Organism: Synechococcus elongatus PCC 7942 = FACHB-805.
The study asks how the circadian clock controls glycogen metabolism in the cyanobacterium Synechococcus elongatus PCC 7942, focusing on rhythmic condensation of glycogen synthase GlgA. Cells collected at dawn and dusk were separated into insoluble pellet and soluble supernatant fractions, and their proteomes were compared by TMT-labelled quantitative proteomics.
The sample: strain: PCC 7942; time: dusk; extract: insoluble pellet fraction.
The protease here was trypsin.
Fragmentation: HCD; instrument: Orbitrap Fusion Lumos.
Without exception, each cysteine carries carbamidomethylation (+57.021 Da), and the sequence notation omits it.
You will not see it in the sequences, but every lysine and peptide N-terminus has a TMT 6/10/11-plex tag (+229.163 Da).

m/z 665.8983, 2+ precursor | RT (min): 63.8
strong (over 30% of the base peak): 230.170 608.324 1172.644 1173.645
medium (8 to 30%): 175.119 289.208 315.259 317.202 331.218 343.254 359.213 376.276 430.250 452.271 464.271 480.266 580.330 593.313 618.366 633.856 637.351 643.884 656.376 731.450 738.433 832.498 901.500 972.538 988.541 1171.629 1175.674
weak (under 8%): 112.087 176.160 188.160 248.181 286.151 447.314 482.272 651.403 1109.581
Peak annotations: 175.119 y1, 988.541 y9, 343.254 b1, 618.366 b4, 731.450 b5, 832.498 b6, 286.151 y2-NH3, 482.272 y4-NH3, 315.259 a1, 112.087 imm(R-NH3), 230.170 whole tag
Proposed peptide: LSSTLTPVQR
Assignment confidence: firm
Other candidates: -
Mods: only the fixed ones; Elemental formula: C55[13C]4H104N15[15N]O18; Intensity explained: 32%; Cleavages seen: 5 of 9; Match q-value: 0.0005; Measured neutral mass: 1329.782 Da; Order taken from the database: S2-T4, P7-Q9